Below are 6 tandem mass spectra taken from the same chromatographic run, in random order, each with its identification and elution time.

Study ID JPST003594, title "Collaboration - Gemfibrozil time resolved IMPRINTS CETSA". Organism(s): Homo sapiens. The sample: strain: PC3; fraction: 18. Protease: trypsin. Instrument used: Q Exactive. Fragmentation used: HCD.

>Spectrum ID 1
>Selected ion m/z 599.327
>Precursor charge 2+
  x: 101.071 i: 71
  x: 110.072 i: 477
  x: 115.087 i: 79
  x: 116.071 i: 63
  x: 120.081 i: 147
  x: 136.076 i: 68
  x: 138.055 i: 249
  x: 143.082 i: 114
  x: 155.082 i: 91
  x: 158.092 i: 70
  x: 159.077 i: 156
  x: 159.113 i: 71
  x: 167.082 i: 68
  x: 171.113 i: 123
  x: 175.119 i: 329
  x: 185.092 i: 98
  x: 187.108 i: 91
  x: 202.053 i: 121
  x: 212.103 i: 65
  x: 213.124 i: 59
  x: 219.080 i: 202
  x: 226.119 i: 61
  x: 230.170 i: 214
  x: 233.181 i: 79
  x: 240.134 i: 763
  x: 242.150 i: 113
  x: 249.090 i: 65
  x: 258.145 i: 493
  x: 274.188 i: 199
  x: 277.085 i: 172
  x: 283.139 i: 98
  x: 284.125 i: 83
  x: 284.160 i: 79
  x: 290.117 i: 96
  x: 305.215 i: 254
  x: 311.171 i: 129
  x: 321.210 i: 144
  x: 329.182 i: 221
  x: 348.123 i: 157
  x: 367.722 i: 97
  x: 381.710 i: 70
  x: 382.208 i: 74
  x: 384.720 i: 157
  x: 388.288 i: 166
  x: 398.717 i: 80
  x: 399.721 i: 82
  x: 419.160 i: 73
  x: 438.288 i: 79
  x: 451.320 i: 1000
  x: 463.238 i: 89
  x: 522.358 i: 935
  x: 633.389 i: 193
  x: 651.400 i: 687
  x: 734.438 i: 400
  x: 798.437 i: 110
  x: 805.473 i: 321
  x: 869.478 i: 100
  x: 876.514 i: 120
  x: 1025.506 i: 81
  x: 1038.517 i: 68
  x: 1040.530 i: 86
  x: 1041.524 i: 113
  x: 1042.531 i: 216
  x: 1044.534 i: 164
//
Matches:
1) ASVAAM[+15.9949]EAK[+304.2071] - high
Explained peaks:
* 451.320 = y(1)
* 522.358 = y(2)
* 651.400 = y(3)
* 798.437 = y(4)
* 399.721 = y(4)(2+)
* 869.478 = y(5)
* 159.077 = b(2)
* 258.145 = b(3)
* 329.182 = b(4)
* 633.389 = y(3)-H2O
* 734.438 = y(4)-CH4SO
* 367.722 = y(4)-CH4SO(2+)
* 805.473 = y(5)-CH4SO
* 876.514 = y(6)-CH4SO
* 240.134 = b(3)-H2O
* 311.171 = b(4)-H2O
* 382.208 = b(5)-H2O
* 115.087 = AA-CO internal
* 143.082 = AA internal
* 159.113 = SV-CO internal
* 171.113 = VA internal
* 187.108 = SV internal
* 219.080 = AM[+15.9949] internal
* 242.150 = VAA internal
* 249.090 = M[+15.9949]E-CO internal
* 277.085 = M[+15.9949]E internal
* 290.117 = AAM[+15.9949] internal
* 348.123 = AM[+15.9949]E internal
* 419.160 = AAM[+15.9949]E internal
* 305.215 = whole tag
Elution time: 24.7 minutes

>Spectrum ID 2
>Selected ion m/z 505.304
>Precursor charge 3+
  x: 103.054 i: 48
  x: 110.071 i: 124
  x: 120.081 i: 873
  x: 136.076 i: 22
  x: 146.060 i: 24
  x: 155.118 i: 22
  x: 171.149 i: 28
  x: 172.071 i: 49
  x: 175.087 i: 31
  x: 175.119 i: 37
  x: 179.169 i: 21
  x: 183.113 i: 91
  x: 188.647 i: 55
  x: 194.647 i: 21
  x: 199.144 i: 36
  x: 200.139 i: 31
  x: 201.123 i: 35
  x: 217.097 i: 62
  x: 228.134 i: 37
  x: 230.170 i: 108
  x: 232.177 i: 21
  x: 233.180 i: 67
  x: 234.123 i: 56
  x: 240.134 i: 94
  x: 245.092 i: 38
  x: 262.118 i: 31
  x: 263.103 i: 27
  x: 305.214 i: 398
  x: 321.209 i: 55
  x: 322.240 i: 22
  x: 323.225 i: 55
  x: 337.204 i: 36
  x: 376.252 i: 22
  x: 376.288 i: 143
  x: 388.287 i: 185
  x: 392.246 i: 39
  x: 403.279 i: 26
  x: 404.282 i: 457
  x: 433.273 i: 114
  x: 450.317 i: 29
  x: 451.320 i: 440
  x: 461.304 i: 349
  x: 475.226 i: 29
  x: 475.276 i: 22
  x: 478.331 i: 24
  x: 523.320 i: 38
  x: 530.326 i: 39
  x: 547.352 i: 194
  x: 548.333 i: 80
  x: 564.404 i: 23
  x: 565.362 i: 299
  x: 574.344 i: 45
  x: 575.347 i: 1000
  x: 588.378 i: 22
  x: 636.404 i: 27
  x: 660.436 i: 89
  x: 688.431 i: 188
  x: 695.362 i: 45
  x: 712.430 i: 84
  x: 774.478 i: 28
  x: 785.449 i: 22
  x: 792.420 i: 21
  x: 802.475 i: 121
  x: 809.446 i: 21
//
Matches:
1) [+304.2071]-VGNLNFNK[+304.2071] - high
Explained peaks:
* 451.320 = y(1)
* 565.362 = y(2)
* 712.430 = y(3)
* 404.282 = b(1)
* 461.304 = b(2)
* 575.347 = b(3)
* 688.431 = b(4)
* 802.475 = b(5)
* 548.333 = y(2)-NH3
* 809.446 = y(4)-NH3
* 785.449 = b(5)-NH3
* 376.288 = a(1)
* 547.352 = a(3)
* 660.436 = a(4)
* 774.478 = a(5)
* 172.071 = GN internal
* 200.139 = NL-CO internal
* 228.134 = NL internal
* 234.123 = NF-CO internal
* 262.118 = NF internal
* 120.081 = immonium F
* 305.214 = whole tag
Elution time: 49.5 minutes

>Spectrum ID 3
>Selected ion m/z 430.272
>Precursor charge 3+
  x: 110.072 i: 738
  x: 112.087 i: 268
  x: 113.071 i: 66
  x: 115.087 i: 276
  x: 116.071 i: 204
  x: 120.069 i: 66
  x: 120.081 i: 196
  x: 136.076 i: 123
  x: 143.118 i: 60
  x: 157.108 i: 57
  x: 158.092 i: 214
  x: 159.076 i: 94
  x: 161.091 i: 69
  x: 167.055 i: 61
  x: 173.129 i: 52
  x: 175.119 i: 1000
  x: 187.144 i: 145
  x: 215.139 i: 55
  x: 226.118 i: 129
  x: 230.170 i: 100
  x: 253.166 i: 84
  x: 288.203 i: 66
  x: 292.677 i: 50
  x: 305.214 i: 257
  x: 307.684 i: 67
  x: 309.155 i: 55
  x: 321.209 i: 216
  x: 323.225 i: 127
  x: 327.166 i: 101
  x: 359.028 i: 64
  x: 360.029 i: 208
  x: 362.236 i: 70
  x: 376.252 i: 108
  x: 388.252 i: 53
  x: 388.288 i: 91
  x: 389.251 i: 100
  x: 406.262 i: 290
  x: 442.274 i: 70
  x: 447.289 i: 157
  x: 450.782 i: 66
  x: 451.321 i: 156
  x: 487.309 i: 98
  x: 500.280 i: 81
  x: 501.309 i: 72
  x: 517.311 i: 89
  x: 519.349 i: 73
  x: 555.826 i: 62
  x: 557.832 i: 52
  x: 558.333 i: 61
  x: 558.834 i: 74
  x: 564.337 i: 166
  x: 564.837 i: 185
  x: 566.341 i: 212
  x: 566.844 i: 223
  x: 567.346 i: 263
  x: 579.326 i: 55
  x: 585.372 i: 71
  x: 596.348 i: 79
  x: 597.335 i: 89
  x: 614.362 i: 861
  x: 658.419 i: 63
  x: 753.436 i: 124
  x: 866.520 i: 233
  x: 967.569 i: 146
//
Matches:
1) [+304.2071]-TLRPQTLR - high
Explained peaks:
* 175.119 = y(1)
* 288.203 = y(2)
* 389.251 = y(3)
* 517.311 = y(4)
* 614.362 = y(5)
* 307.684 = y(5)(2+)
* 442.274 = y(7)(2+)
* 406.262 = b(1)
* 519.349 = b(2)
* 450.782 = b(5)(2+)
* 501.309 = b(6)(2+)
* 157.108 = y(1)-H2O
* 158.092 = y(1)-NH3
* 500.280 = y(4)-NH3
* 596.348 = y(5)-H2O
* 597.335 = y(5)-NH3
* 753.436 = y(6)-NH3
* 866.520 = y(7)-NH3
* 658.419 = b(3)-NH3
* 309.155 = PQT-H2O internal
* 327.166 = PQT internal
* 112.087 = immonium R-NH3
* 305.214 = whole tag
Elution time: 29.5 minutes

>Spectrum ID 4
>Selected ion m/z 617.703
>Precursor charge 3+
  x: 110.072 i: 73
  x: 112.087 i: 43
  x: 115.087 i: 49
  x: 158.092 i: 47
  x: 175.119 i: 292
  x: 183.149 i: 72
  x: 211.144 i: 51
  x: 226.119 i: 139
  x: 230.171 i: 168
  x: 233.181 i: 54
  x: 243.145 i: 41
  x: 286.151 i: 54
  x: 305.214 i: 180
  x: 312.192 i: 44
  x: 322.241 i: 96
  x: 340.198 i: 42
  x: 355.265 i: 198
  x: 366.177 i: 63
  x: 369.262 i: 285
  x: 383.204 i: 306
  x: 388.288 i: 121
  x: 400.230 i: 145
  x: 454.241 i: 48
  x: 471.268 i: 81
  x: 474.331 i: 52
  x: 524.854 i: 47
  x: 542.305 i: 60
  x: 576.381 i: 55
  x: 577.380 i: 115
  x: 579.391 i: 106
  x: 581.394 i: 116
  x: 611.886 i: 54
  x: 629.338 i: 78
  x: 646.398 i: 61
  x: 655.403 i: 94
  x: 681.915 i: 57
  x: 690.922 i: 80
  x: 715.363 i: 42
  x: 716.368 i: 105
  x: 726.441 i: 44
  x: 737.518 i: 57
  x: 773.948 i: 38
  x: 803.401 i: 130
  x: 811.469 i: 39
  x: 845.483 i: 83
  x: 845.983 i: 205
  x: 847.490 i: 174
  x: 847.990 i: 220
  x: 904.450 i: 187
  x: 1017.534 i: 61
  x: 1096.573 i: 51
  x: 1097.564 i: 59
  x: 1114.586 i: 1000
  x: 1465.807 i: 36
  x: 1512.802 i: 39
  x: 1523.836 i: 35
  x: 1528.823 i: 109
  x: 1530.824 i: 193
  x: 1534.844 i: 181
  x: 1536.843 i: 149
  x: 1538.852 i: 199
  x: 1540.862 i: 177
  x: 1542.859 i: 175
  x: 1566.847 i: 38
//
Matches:
1) [+304.2071]-K[+304.2071]PLTSSSAAPQR - high
Explained peaks:
* 175.119 = y(1)
* 400.230 = y(3)
* 471.268 = y(4)
* 542.305 = y(5)
* 629.338 = y(6)
* 716.368 = y(7)
* 803.401 = y(8)
* 904.450 = y(9)
* 1017.534 = y(10)
* 1114.586 = y(11)
* 737.518 = b(1)
* 369.262 = b(1)(2+)
* 474.331 = b(3)(2+)
* 524.854 = b(4)(2+)
* 611.886 = b(6)(2+)
* 655.403 = b(7)(2+)
* 690.922 = b(8)(2+)
* 726.441 = b(9)(2+)
* 158.092 = y(1)-NH3
* 286.151 = y(2)-NH3
* 383.204 = y(3)-NH3
* 454.241 = y(4)-NH3
* 1096.573 = y(11)-H2O
* 1097.564 = y(11)-NH3
* 646.398 = b(7)-H2O(2+)
* 681.915 = b(8)-H2O(2+)
* 183.149 = PL-CO internal
* 211.144 = PL internal
* 226.119 = PQ internal
* 312.192 = PLT internal
* 112.087 = immonium R-NH3
* 305.214 = whole tag
Elution time: 30.9 minutes

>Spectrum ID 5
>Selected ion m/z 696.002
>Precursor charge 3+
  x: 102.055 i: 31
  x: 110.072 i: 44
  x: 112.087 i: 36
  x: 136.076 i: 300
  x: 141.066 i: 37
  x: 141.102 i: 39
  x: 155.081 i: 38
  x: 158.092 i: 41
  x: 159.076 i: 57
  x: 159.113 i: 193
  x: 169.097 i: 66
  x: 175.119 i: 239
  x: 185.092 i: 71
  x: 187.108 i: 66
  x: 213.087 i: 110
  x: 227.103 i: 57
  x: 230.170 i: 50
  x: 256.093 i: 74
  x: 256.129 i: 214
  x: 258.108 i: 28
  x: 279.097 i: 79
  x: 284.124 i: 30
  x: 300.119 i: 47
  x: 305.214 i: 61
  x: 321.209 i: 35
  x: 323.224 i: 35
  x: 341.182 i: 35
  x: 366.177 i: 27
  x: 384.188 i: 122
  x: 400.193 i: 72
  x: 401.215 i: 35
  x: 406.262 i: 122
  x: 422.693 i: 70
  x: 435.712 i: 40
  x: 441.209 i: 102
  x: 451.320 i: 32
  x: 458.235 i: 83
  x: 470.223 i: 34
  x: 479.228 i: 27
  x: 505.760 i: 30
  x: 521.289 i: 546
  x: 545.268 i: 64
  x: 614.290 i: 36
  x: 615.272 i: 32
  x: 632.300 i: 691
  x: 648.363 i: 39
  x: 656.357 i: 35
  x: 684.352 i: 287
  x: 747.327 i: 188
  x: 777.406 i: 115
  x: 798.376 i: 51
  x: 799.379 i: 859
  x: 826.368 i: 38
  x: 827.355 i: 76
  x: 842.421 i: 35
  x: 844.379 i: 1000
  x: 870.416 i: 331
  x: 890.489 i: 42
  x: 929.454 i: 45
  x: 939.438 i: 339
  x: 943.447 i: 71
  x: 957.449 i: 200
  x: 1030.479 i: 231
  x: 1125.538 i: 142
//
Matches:
1) [+304.2071]-TDYN[+0.9840]ASVSVPDSSGPER - high
Explained peaks:
* 175.119 = y(1)
* 401.215 = y(3)
* 458.235 = y(4)
* 545.268 = y(5)
* 632.300 = y(6)
* 747.327 = y(7)
* 844.379 = y(8)
* 422.693 = y(8)(2+)
* 943.447 = y(9)
* 1030.479 = y(10)
* 406.262 = b(1)
* 521.289 = b(2)
* 684.352 = b(3)
* 799.379 = b(4)
* 870.416 = b(5)
* 957.449 = b(6)
* 158.092 = y(1)-NH3
* 384.188 = y(3)-NH3
* 441.209 = y(4)-NH3
* 614.290 = y(6)-H2O
* 615.272 = y(6)-NH3
* 826.368 = y(8)-H2O
* 827.355 = y(8)-NH3
* 939.438 = b(6)-H2O
* 1125.538 = b(8)-H2O
* 656.357 = a(3)
* 842.421 = a(5)
* 929.454 = a(6)
* 141.066 = AS-H2O internal
* 155.081 = GP internal
* 159.076 = AS internal
* 159.113 = SV-CO internal
* 169.097 = SV-H2O internal
* 185.092 = PD-CO internal
* 187.108 = SV internal
* 213.087 = PD internal
* 227.103 = PE internal
* 279.097 = DY internal
* 284.124 = GPE internal
* 300.119 = PDS internal
* 102.055 = immonium E
* 112.087 = immonium R-NH3
* 136.076 = immonium Y
* 305.214 = whole tag
Elution time: 43.3 minutes

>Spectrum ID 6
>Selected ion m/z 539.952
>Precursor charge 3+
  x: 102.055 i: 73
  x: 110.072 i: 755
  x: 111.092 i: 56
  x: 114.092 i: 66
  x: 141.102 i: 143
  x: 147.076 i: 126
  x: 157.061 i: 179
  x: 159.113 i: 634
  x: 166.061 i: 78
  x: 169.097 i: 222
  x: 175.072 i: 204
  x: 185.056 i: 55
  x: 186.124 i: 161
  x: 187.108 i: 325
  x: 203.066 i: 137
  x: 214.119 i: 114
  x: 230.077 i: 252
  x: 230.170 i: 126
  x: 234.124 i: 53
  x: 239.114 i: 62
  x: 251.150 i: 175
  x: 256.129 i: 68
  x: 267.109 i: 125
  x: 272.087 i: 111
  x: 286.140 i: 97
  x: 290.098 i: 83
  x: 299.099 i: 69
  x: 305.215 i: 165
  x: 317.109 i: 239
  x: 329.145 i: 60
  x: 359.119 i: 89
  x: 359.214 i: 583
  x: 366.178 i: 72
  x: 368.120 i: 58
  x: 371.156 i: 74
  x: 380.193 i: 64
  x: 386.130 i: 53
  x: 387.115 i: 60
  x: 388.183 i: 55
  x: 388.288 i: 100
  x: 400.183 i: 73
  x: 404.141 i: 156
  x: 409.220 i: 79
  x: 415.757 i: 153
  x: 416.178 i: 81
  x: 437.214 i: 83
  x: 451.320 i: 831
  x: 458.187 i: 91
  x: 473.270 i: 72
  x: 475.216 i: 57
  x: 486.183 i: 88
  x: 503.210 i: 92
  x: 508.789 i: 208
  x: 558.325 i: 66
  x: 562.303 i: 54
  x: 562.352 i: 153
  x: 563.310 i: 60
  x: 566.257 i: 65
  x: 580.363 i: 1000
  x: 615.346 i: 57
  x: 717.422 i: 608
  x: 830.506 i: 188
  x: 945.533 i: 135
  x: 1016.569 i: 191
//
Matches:
1) VSSDNVADLHEK[+304.2071] - high
Explained peaks:
* 451.320 = y(1)
* 580.363 = y(2)
* 717.422 = y(3)
* 359.214 = y(3)(2+)
* 830.506 = y(4)
* 415.757 = y(4)(2+)
* 945.533 = y(5)
* 473.270 = y(5)(2+)
* 1016.569 = y(6)
* 508.789 = y(6)(2+)
* 558.325 = y(7)(2+)
* 615.346 = y(8)(2+)
* 187.108 = b(2)
* 503.210 = b(5)
* 562.352 = y(2)-H2O
* 169.097 = b(2)-H2O
* 256.129 = b(3)-H2O
* 371.156 = b(4)-H2O
* 486.183 = b(5)-NH3
* 159.113 = a(2)
* 475.216 = a(5)
* 147.076 = SS-CO internal
* 157.061 = SS-H2O internal
* 175.072 = SS internal
* 185.056 = SD-H2O internal
* 186.124 = NV-CO internal
* 203.066 = SD internal
* 214.119 = NV internal
* 230.077 = DN internal
* 239.114 = HE-CO internal
* 251.150 = LH internal
* 267.109 = HE internal
* 272.087 = SSD-H2O internal
* 286.140 = VAD internal
* 290.098 = SSD internal
* 299.099 = SDN-H2O internal
* 317.109 = SDN internal
* 329.145 = DNV internal
* 366.178 = DLH internal
* 380.193 = LHE internal
* 400.183 = DNVA internal
* 404.141 = SSDN internal
* 416.178 = SDNV internal
* 437.214 = ADLH internal
* 102.055 = immonium E
* 110.072 = immonium H
* 305.215 = whole tag
Elution time: 30.6 minutes